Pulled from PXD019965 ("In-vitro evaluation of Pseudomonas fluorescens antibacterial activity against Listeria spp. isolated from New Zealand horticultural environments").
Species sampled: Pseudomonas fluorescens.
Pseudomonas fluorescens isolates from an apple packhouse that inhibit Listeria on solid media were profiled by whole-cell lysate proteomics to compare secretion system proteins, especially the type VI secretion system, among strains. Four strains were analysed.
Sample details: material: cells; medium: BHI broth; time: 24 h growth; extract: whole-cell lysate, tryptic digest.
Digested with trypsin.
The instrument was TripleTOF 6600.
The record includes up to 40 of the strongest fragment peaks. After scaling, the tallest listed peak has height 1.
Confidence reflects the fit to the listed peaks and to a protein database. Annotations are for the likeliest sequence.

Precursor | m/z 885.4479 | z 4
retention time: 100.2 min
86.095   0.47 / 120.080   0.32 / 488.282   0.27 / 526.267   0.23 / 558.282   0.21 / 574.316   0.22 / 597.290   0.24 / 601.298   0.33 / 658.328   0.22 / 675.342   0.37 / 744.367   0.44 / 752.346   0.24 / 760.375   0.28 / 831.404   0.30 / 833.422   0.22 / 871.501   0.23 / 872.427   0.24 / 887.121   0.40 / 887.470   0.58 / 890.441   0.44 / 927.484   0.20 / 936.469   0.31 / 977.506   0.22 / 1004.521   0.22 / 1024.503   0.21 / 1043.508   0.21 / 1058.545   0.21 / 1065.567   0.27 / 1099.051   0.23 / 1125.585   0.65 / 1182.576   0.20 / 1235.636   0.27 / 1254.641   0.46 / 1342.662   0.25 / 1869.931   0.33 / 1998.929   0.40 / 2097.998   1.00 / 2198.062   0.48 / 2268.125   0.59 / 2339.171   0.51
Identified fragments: 86.095: imm L/I; 120.080: imm F; 675.342: b8; 744.367: b9-H2O; 833.422: b10; 872.427: b11-H2O; 890.441: b11; 1004.521: y9-H2O; 1058.545: b13; 1099.051: y19^2; 1182.576: b15-H2O; 1235.636: y11; 1342.662: b17; 1998.929: y17; 2097.998: y18; 2268.125: y20; 2339.171: y21
Possible peptides:
#1 FGVSAAAASAGPAAAAAVVEEQTEFNVM[Oxidation]LTEAGEKK: highly likely, 90%
Calculated mass: 3537.7297 Da | Mass error: +9.3 ppm | Explained intensity: 47% | Backbone bonds with an ion: 10 of 35 | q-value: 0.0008 | Protein: Large ribosomal subunit protein bL12 (rplL, A0A5E6MWH7) | Location: 31-66 | Species: Pseudomonas fluorescens | Measured neutral mass: 3537.762 Da